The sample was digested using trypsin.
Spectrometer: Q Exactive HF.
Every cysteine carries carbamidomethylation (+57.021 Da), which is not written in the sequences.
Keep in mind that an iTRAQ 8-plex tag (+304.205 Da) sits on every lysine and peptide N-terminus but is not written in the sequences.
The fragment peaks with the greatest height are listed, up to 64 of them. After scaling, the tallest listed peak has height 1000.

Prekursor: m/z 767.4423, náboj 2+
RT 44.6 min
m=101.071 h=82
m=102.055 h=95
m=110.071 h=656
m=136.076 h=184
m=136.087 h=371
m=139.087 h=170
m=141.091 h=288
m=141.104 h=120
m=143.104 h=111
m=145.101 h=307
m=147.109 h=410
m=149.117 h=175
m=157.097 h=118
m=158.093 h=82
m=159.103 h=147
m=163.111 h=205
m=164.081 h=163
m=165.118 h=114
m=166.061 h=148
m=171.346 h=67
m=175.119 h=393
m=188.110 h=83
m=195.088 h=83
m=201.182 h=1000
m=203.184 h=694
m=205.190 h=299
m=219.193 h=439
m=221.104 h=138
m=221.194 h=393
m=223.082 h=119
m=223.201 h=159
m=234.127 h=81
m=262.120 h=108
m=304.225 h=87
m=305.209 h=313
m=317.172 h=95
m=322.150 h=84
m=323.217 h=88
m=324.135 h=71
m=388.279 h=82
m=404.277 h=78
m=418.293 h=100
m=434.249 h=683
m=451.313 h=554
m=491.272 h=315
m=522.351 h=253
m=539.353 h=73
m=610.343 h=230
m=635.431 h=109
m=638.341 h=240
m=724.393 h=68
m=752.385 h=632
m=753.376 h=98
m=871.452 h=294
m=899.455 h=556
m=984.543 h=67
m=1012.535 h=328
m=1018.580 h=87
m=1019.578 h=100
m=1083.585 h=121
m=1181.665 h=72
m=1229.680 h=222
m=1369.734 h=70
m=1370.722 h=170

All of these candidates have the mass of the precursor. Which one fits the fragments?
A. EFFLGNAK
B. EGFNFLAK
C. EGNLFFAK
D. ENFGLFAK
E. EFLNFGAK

Best fit: B
Looking at matched b and y ions, we get 5 for A, 10 for B, 6 for C, 6 for D and 5 for E.

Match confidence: 0.99
Fragment matches:
m/z 451.313: y1
m/z 522.351: y2
m/z 635.431: y3
m/z 434.249: b1
m/z 491.272: b2
m/z 638.341: b3
m/z 752.385: b4
m/z 899.455: b5
m/z 1012.535: b6
m/z 1083.585: b7
m/z 610.343: a3
m/z 871.452: a5
m/z 984.543: a6
m/z 102.055: imm(E)
m/z 305.209: whole tag